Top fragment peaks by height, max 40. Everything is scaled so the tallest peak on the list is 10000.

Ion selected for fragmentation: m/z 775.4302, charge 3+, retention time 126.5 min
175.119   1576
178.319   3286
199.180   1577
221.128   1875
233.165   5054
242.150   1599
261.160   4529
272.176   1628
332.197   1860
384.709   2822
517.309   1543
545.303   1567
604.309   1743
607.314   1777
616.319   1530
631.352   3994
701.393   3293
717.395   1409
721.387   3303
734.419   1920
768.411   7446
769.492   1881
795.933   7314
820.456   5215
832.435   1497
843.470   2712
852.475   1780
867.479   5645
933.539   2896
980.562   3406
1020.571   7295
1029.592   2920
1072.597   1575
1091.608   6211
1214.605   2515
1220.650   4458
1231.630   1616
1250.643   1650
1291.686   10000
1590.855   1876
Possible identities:
1) QLIEHLPDGLDILVHNAGITR | high
Chemical formula: C103H170N30O31
Precursor mass error: +1.7 ppm
Cleavages seen: 10 of 20
Residues the ladder does not order: Q1-L2, I3-H5, P7-D11, A17-T20
Assigned peaks:
175.119,y1
242.150,b2
384.709,y7^2
517.309,y5
604.309,b5-NH3
607.314,b11-H2O^2
616.319,b11^2
631.352,y6
717.395,b6-NH3
734.419,b6
768.411,y7
795.933,y15^2
843.470,y16-H2O^2
852.475,y16^2
867.479,y8
980.562,y9
1214.605,b11-NH3
1231.630,b11
1590.855,y15
Further peaks fit a co-eluting peptide: FLAEASLVEQAFVK/2 at m/z 776.43, with b2 261.160, b3 332.197, y6 721.387, y7 820.456, y8 933.539, y9 1020.571, y10 1091.608, y11 1220.650, y12 1291.686

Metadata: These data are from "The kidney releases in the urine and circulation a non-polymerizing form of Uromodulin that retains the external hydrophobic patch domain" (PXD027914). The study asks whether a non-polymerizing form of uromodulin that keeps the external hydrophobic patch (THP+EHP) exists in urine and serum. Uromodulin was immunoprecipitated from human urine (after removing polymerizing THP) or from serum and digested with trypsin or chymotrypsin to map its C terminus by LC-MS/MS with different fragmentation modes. For digestion, trypsin was used. Fragmentation mode: HCD.